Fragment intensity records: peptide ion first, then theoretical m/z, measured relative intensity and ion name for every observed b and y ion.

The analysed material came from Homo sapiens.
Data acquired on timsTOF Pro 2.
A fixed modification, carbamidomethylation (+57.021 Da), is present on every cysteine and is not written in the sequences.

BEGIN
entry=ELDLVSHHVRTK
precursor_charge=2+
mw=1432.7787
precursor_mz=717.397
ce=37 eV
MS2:
MZ 358.161, int 5903, ion b(3)+
MZ 404.262, int 6025, ion y(3)+
MZ 471.245, int 5483, ion b(4)+
MZ 503.330, int 5000, ion y(4)+
MZ 570.313, int 2651, ion b(5)+
MZ 640.389, int 5903, ion y(5)+
MZ 777.448, int 9999, ion y(6)+
MZ 794.404, int 2951, ion b(7)+
MZ 864.480, int 4157, ion y(7)+
MZ 963.548, int 3977, ion y(8)+
MZ 1030.532, int 5419, ion b(9)+
MZ 1076.632, int 3012, ion y(9)+
MZ 1191.659, int 3071, ion y(10)+
END

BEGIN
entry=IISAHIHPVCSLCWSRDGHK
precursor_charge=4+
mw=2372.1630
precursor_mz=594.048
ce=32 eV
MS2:
MZ 227.175, int 6435, ion b(2)+
MZ 318.197, int 4204, ion b(6)++
MZ 341.193, int 9999, ion y(3)+
MZ 484.787, int 6816, ion b(9)++
MZ 522.303, int 6303, ion b(5)+
MZ 523.235, int 8471, ion y(8)++
MZ 608.319, int 8534, ion b(11)++
MZ 623.293, int 7900, ion y(10)++
MZ 635.388, int 4968, ion b(6)+
MZ 664.861, int 5351, ion b(12)++
MZ 699.353, int 3757, ion y(6)+
MZ 703.309, int 5668, ion y(11)++
MZ 772.446, int 6816, ion b(7)+
MZ 801.369, int 5922, ion y(13)++
MZ 869.899, int 7704, ion y(14)++
MZ 881.432, int 3183, ion b(15)++
MZ 885.433, int 6176, ion y(7)+
MZ 959.482, int 4585, ion b(16)++
MZ 994.970, int 4140, ion y(16)++
MZ 1045.463, int 4521, ion y(8)+
MZ 1128.598, int 4650, ion b(10)+
MZ 1158.547, int 2229, ion y(9)+
MZ 1215.630, int 3440, ion b(11)+
MZ 1245.579, int 2739, ion y(10)+
MZ 1405.610, int 4077, ion y(11)+
END

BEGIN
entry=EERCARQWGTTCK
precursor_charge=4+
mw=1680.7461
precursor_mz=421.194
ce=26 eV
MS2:
MZ 307.143, int 6508, ion y(2)+
MZ 401.685, int 9999, ion b(6)++
MZ 408.191, int 7143, ion y(3)+
MZ 465.714, int 8651, ion b(7)++
MZ 509.239, int 6747, ion y(4)+
MZ 518.753, int 5634, ion y(8)++
MZ 566.260, int 5395, ion y(5)+
MZ 587.265, int 6982, ion b(9)++
MZ 768.328, int 8173, ion b(12)++
MZ 802.362, int 1983, ion b(6)+
END

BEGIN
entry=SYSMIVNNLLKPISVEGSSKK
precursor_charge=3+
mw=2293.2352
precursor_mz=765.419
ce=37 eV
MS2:
MZ 251.103, int 526, ion b(2)+
MZ 338.135, int 2822, ion b(3)+
MZ 469.175, int 669, ion b(4)+
MZ 516.290, int 9999, ion y(10)++
MZ 635.336, int 2917, ion y(6)+
MZ 681.328, int 5883, ion b(6)+
MZ 734.404, int 6552, ion y(7)+
MZ 750.443, int 4831, ion y(14)++
MZ 807.465, int 5312, ion y(15)++
MZ 821.436, int 2488, ion y(8)+
MZ 856.999, int 5454, ion y(16)++
MZ 913.541, int 4785, ion y(17)++
MZ 923.493, int 4018, ion b(17)++
MZ 979.061, int 8944, ion y(18)++
MZ 1022.577, int 8134, ion y(19)++
MZ 1031.573, int 5214, ion y(10)+
MZ 1263.677, int 2776, ion b(11)+
MZ 1499.879, int 861, ion y(14)+
END

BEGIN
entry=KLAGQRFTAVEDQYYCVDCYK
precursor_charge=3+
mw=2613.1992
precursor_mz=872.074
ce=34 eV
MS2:
MZ 310.176, int 5229, ion y(2)+
MZ 585.234, int 3217, ion y(4)+
MZ 601.338, int 9999, ion b(11)++
MZ 658.852, int 8446, ion b(12)++
MZ 684.302, int 5517, ion y(5)+
MZ 722.881, int 3908, ion b(13)++
MZ 801.473, int 3447, ion b(7)+
MZ 804.412, int 6435, ion b(14)++
MZ 844.333, int 2470, ion y(6)+
MZ 885.944, int 4194, ion b(15)++
MZ 973.558, int 1494, ion b(9)+
MZ 1007.396, int 4426, ion y(7)+
MZ 1073.007, int 3562, ion b(18)++
MZ 1170.459, int 3506, ion y(8)+
MZ 1187.017, int 3562, ion y(19)++
MZ 1201.669, int 3447, ion b(11)+
MZ 1234.554, int 1723, ion b(20)++
MZ 1243.559, int 4482, ion y(20)++
MZ 1298.518, int 4711, ion y(9)+
MZ 1413.545, int 1149, ion y(10)+
END

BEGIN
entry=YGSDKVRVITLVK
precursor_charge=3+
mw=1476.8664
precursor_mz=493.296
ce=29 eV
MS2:
MZ 221.092, int 3596, ion b(2)+
MZ 403.711, int 6796, ion b(7)++
MZ 414.787, int 4045, ion y(7)++
MZ 460.313, int 4382, ion y(4)+
MZ 464.321, int 9999, ion y(8)++
MZ 528.369, int 6010, ion y(9)++
MZ 560.311, int 8876, ion b(10)++
MZ 585.882, int 1966, ion y(10)++
MZ 616.854, int 5898, ion b(11)++
MZ 629.398, int 4831, ion y(11)++
MZ 657.909, int 5112, ion y(12)++
MZ 666.388, int 6347, ion b(12)++
MZ 905.484, int 4270, ion b(8)+
MZ 927.635, int 3203, ion y(8)+
MZ 1119.616, int 3427, ion b(10)+
MZ 1232.700, int 4887, ion b(11)+
END

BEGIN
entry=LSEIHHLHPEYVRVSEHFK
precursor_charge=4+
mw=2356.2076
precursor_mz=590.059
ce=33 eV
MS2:
MZ 280.645, int 6332, ion y(4)++
MZ 294.181, int 3816, ion y(2)+
MZ 330.166, int 3593, ion b(3)+
MZ 415.730, int 6816, ion b(7)++
MZ 431.240, int 3593, ion y(3)+
MZ 443.250, int 3889, ion b(4)+
MZ 501.280, int 4926, ion y(8)++
MZ 580.309, int 4074, ion b(5)+
MZ 582.812, int 1926, ion y(9)++
MZ 597.307, int 2593, ion b(10)++
MZ 647.315, int 1111, ion y(5)+
MZ 647.333, int 1999, ion y(10)++
MZ 695.859, int 9887, ion y(11)++
MZ 717.368, int 5849, ion b(6)+
MZ 728.373, int 3186, ion b(12)++
MZ 746.383, int 3481, ion y(6)+
MZ 764.389, int 3999, ion y(12)++
MZ 820.931, int 4148, ion y(13)++
MZ 830.452, int 6259, ion b(7)+
MZ 889.460, int 9999, ion y(14)++
MZ 957.990, int 444, ion y(15)++
MZ 963.995, int 4406, ion b(16)++
MZ 967.511, int 4111, ion b(8)+
MZ 1001.553, int 3481, ion y(8)+
MZ 1032.524, int 1074, ion b(17)++
MZ 1193.606, int 1741, ion b(10)+
MZ 1293.659, int 2964, ion y(10)+
MZ 1390.711, int 1482, ion y(11)+
MZ 1527.770, int 2964, ion y(12)+
END

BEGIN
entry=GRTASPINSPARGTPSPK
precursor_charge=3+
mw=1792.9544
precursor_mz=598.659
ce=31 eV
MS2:
MZ 244.166, int 7602, ion y(2)+
MZ 473.247, int 4794, ion b(5)+
MZ 586.320, int 4384, ion y(6)+
MZ 683.383, int 4040, ion b(7)+
MZ 683.863, int 5820, ion b(14)++
MZ 775.905, int 7192, ion b(16)++
MZ 790.923, int 9999, ion y(16)++
MZ 910.510, int 4931, ion y(9)+
MZ 997.543, int 2944, ion y(10)+
MZ 1111.585, int 1576, ion y(11)+
END